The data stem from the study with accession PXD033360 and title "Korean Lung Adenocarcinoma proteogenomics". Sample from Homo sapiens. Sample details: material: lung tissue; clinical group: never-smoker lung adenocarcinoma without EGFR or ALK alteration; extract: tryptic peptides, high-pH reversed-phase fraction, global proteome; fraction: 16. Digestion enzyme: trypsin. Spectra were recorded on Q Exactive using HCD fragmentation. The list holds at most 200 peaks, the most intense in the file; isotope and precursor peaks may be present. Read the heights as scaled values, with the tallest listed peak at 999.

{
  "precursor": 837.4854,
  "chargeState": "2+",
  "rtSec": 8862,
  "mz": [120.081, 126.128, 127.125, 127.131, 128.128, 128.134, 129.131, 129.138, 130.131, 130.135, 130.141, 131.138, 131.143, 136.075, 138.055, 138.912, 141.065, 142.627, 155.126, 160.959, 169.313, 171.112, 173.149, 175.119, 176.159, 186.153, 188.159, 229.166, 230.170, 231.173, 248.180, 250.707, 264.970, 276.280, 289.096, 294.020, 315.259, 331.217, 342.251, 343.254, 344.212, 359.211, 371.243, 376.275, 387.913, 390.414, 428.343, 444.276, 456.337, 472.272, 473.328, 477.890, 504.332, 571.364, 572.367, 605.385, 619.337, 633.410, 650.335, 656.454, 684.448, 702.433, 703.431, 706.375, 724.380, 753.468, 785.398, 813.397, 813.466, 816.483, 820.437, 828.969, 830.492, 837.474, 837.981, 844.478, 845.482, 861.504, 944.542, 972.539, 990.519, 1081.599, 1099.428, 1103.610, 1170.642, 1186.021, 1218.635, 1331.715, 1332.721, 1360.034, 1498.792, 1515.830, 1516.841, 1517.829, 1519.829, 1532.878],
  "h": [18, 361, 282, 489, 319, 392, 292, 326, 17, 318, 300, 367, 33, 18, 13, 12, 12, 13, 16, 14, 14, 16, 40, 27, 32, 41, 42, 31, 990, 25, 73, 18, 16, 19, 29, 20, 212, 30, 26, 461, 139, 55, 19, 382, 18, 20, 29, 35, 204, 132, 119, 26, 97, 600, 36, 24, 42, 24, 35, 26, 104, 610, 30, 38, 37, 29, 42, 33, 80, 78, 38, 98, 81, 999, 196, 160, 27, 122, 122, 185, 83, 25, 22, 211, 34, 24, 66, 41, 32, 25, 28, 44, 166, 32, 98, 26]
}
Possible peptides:
1. [TMT6plex]-LIDLC[Carbamidomethyl]QPTQK[TMT6plex] | very strong
Elemental formula: C68[13C]8H130N16[15N]2O21S | Mass error: -1.5 ppm | Share of listed intensity explained: 73% | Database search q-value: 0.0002 | Taxon: Homo sapiens | Observed mass: 1672.956 Da | Residues the ladder does not order: none
Fragment annotation: y1 +K[TMT6plex] at 376.275, y2 +Q at 504.332, y3 +T at 605.385, y4 +P at 702.433, y5 +Q at 830.492, y6 +C[Carbamidomethyl] at 990.519, y7 +L at 1103.610, y8 +D at 1218.635, y9 +I at 1331.715, b1 +[TMT6plex]-L at 343.254, b2 +I at 456.337, b3 +D at 571.364, b4 +L at 684.448, b5 +C[Carbamidomethyl] at 844.478, b6 +Q at 972.539, b8 +PT at 1170.642, y5-NH3 at 813.466, a1 at 315.259, a2 at 428.343, a4 at 656.454, a5 at 816.483, a6 at 944.542, precursor-NH3++ at 828.969, C[Carbamidomethyl]Q internal at 289.096, tag ion at 230.170, reporter at 126.128, reporter at 127.125, reporter at 127.131, reporter at 128.128, reporter at 128.134, reporter at 129.131, reporter at 129.138, reporter at 130.131, reporter at 130.135, reporter at 130.141, reporter at 131.138, reporter at 131.143, tag ion M+1 at 231.173, b3 M+1 at 572.367, y4 M+1 at 703.431, b5 M+1 at 845.482, y9 M+1 at 1332.721